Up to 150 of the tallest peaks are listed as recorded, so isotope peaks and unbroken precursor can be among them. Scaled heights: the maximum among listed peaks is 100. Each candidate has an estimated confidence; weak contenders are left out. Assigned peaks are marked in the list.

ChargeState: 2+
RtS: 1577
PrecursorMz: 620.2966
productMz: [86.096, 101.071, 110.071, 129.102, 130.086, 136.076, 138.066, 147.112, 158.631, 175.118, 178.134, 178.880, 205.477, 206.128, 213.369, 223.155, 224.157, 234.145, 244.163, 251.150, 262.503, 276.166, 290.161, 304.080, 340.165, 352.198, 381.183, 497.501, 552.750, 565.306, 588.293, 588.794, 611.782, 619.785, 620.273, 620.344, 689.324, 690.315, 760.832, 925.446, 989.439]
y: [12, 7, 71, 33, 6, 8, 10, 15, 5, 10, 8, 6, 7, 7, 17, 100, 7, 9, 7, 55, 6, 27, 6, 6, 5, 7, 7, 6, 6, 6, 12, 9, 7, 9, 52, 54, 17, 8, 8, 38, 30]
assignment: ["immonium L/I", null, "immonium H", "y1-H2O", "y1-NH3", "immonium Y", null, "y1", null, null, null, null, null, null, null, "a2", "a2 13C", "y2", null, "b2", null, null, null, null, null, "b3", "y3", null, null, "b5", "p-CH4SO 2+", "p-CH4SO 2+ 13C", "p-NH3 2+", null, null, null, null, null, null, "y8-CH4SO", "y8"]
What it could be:
  HITVNYMM[+15.9949]SK - 70%
  HITVNYM[+15.9949]MSK - 30%
Precursor neutral mass: 1238.579 Da

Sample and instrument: Sample organism: Maribacter sp. MAR_2009_72. The study asks how particle-associated Maribacter strains degrade laminarin without a canonical polysaccharide utilization locus. Maribacter sp. MAR_2009_72 was grown on limiting casamino acids alone or with added laminarin, glucose or galactose, in triplicate cultures, and whole-cell proteomes were compared. Recorded for this sample: strain: MAR_2009_72 (DSM 29384); material: cells; medium: HaHa_100V with 0.3 g/L casamino acids; treatment: galactose; dose: 2 g/L; time: harvest at OD600 0.25. The digest was prepared with trypsin. Note that the data were acquired on Q Exactive HF with HCD fragmentation.